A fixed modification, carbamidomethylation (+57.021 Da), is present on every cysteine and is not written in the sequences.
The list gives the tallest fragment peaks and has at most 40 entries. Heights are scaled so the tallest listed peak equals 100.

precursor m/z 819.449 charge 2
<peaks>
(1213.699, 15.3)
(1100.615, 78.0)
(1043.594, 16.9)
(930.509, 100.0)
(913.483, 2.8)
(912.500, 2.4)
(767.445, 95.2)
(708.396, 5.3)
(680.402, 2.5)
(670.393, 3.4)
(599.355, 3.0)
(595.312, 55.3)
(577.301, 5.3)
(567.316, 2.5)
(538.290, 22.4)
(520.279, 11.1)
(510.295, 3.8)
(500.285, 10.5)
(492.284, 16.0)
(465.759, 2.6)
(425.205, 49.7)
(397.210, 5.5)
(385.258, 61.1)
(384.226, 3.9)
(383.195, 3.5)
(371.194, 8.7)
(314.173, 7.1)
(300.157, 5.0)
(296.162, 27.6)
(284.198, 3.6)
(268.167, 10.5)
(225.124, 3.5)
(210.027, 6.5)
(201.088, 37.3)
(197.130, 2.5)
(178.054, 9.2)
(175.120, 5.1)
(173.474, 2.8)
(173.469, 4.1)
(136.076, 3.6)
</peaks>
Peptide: (pyro)-QIAELGIYPAVDPLR 0.99
Elemental formula: C76H120N18O22
Monoisotopic mass: 1636.8825 Da
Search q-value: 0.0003
From protein: ATP synthase subunit beta (atpD, Q1Q3H0)
Residues: 334-348
Species: Kuenenia stuttgartiensis
Order taken from the database: Q1-I2, P13-L14
Labelled peaks: 136.08 -> imm(Y); 175.12 -> y1; 197.13 -> a2; 201.09 -> internal-AE; 225.12 -> b2; 268.17 -> a3; 284.20 -> internal-LGI; 296.16 -> b3; 300.16 -> internal-ELG; 314.17 -> internal-IAE; 371.19 -> internal-AELG; 383.20 -> internal-PAVD; 384.23 -> y7²⁺; 385.26 -> y3; 397.21 -> a4; 425.21 -> b4; 465.76 -> y8²⁺; 500.29 -> y4; 510.30 -> a5; 520.28 -> b5-H2O; 538.29 -> b5; 567.32 -> a6; 577.30 -> b6-H2O; 595.31 -> b6; 599.36 -> y5; 670.39 -> y6; 680.40 -> a7; 708.40 -> b7; 767.45 -> y7; 912.50 -> y8-H2O; 913.48 -> y8-NH3; 930.51 -> y8; 1043.59 -> y9; 1100.62 -> y10; 1213.70 -> y11

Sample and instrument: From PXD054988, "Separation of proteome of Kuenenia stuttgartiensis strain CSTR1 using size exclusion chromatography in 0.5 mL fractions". The sample originates from Candidatus Kuenenia stuttgartensis. Experimental condition: run type: fraction series; strain: CSTR1; material: cell extract; extract: size exclusion fraction F3 (0.5 mL); fraction: F3. The sample was digested using trypsin. The spectra come from Orbitrap Fusion, and fragmentation was by HCD.